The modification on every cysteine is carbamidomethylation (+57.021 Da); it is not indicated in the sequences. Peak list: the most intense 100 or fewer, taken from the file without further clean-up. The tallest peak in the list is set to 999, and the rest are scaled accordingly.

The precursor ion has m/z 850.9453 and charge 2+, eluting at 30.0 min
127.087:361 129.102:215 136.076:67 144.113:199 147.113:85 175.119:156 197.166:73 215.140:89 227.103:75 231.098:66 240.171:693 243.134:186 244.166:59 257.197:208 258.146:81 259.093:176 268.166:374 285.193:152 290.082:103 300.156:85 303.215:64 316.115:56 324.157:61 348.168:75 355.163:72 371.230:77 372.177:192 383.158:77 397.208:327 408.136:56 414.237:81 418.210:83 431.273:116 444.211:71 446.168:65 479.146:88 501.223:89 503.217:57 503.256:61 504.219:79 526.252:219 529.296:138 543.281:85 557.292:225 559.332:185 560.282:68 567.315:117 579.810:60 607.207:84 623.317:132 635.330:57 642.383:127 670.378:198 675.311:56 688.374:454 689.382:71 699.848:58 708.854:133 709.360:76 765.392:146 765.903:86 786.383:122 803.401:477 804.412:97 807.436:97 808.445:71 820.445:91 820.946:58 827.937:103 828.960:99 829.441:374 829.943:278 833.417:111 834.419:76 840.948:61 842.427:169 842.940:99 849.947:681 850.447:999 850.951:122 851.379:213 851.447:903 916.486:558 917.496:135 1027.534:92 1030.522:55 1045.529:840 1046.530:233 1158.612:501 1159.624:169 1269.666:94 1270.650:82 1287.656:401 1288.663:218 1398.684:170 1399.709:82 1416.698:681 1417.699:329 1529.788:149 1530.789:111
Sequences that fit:
* [Carbamyl]-KLEELELDEQQRK	0.99
Mass error: +1.2 ppm
Intensity explained: 52%
Backbone bonds with an ion: 12 of 12
Organism: Homo sapiens
Neutral mass: 1699.876 Da
Order taken from the database: none
Identified fragments: y1-H2O (129.10); a1 (144.11); y1 (147.11); LE-CO internal (215.14); EE-CO internal (231.10); LE internal (243.13); a2 (257.20); EE internal (259.09); b2-NH3 (268.17); b2 (285.19); y2 (303.22); LEE internal (372.18); b3-NH3 (397.21); b3 (414.24); y3 (431.27); EELE internal (501.22); b4-NH3 (526.25); b4 (543.28); y4 (559.33); y9^2 (579.81); y10-H2O^2 (635.33); y5 (688.37); y5+i (689.38); b11^2 (699.85); y11^2 (708.85); y11^2+i (709.36); y12^2 (765.39); y6 (803.40); y6+i (804.41); parent-NH3^2 (842.43); parent^2 (850.95); y7 (916.49); y7+i (917.50); y8 (1045.53); y8+i (1046.53); y9 (1158.61); y9+i (1159.62); y10 (1287.66); y10+i (1288.66); b11 (1398.68); y11 (1416.70); y11+i (1417.70); y12 (1529.79); y12+i (1530.79)

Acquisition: The sample was prepared from Homo sapiens. Recorded for this sample: clinical group: histologically normal; time: adult; material: monocytes; extract: basic reversed-phase peptide fractionation; method: basic reversed-phase fractionation, LTQ Orbitrap Elite; fraction: 15. The proteins were cleaved with trypsin. Precursors were fragmented using HCD.